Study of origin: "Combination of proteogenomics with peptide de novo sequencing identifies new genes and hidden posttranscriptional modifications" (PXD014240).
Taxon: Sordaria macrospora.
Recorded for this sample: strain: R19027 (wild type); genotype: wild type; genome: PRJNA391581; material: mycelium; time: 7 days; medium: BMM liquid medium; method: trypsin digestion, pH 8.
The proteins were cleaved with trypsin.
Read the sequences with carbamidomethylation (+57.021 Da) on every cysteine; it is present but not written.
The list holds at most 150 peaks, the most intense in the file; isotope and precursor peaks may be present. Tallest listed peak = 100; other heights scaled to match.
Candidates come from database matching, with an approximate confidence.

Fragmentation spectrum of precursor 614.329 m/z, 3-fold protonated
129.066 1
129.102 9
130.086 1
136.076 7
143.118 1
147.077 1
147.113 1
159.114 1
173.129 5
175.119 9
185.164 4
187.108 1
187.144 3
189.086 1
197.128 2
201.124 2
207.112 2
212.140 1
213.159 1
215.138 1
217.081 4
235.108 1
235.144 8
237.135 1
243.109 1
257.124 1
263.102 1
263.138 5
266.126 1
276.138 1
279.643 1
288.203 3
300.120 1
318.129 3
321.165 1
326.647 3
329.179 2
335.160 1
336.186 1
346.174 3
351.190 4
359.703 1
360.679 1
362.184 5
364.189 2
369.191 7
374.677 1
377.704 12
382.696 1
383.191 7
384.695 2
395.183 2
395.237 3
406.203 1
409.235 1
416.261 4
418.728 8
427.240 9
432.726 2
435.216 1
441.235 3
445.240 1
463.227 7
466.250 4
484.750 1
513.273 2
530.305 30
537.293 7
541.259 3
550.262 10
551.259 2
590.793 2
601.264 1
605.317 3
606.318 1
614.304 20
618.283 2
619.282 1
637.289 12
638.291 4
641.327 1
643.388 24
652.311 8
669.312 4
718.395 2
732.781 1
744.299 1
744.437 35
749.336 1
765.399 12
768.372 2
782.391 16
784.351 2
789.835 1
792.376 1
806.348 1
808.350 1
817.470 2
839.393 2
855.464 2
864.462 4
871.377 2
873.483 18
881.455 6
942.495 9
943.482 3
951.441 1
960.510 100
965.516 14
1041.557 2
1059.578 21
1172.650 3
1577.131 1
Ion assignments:
int. VS-CO: 159.114
y1: 175.119
int. LV-CO: 185.164
int. VS: 187.108
int. TI-CO: 187.144
int. SE-CO: 189.086
int. TI-H2O: 197.128
b2-CH4SO: 212.140
int. LV: 213.159
int. TI: 215.138
int. SE: 217.081
int. NQ: 243.109
int. QQ: 257.124
int. HQ: 266.126
b2: 276.138
y2: 288.203
int. SET-H2O: 300.120
int. SET: 318.129
b5-NH3++: 326.647
int. TIN: 329.179
b5++: 335.160
b6-H2O++: 382.696
b6-NH3++: 383.191
b3-H2O: 395.183
y3: 416.261
b7-NH3++: 432.726
b7++: 441.235
b8++: 484.750
y4-NH3: 513.273
y4: 530.305
b4: 541.259
b10-H2O++: 590.793
b5-CH4SO: 605.317
b5-CH4SO iso1: 606.318
y5: 643.388
b5: 669.312
b6-CH4SO: 718.395
y6: 744.437
b6: 782.391
b7-CH4SO: 817.470
y7-H2O: 855.464
y7: 873.483
b7: 881.455
y8-H2O: 942.495
y8-NH3: 943.482
y8: 960.510
y9-H2O: 1041.557
y9: 1059.578
y10: 1172.650
Candidate: M(+15.99)KHQQLVSETINQIR (confidence 99%)
Modified residues: oxidation on M1
Formula: C77H133N25O25S
Theoretical neutral mass: 1839.9625 Da
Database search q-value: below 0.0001
Neutral mass: 1839.965 Da
Residues the ladder does not order: M1-K2, H3-Q4